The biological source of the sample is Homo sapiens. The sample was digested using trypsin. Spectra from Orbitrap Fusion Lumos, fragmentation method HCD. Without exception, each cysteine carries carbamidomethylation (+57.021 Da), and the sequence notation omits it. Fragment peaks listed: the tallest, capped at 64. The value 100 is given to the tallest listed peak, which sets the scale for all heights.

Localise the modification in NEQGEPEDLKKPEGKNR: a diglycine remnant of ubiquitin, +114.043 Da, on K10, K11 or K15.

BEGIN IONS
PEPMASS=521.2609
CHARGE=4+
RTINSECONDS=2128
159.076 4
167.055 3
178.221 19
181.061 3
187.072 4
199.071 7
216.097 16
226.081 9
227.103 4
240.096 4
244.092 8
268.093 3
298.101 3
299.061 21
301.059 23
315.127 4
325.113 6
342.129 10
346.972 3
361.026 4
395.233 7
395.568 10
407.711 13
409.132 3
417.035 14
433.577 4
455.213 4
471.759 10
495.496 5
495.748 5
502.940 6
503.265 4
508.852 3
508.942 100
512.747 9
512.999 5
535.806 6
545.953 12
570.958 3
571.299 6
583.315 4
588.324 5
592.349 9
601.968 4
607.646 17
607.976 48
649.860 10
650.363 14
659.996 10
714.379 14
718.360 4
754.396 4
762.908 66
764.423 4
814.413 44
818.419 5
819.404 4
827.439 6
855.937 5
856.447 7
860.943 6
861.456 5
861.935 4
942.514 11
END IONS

The modification resides on K15; written in full, NEQGEPEDLKKPEGK[+114.0429]NR. The site that agrees with y(6)²⁺ at 407.711, y(4) at 588.324 and y(6) at 814.413 is K15 and not K11. Ion(s) y(6)²⁺ at 407.711, y(6) at 814.413 and y(7) at 942.514: match for K15, no match for K10.

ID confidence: 0.99
Fragment ions: 588.324 = y(4), 814.413 = y(6) +PE, 407.711 = y(6)²⁺, 942.514 = y(7) +K, 471.759 = y(7)²⁺, 535.806 = y(8)²⁺ +K, 592.349 = y(9)²⁺ +L, 395.233 = y(9)³⁺, 649.860 = y(10)²⁺ +D, 433.577 = y(10)³⁺, 714.379 = y(11)²⁺ +E, 762.908 = y(12)²⁺ +P, 508.942 = y(12)³⁺, 827.439 = y(13)²⁺ +E, 855.937 = y(14)²⁺ +G, 570.958 = y(14)³⁺, 244.092 = b(2) +NE, 571.299 = y(4)-NH3, 754.396 = y(12)-NH3²⁺, 818.419 = y(13)-H2O²⁺, 226.081 = b(2)-H2O, 216.097 = a(2), 159.076 = int. GE-CO, 187.072 = int. GE, 227.103 = int. EP, 315.127 = int. EQG, 342.129 = int. PED, 455.213 = int. PEDL, 395.568 = y(9)³⁺ iso1, 650.363 = y(10)²⁺ iso1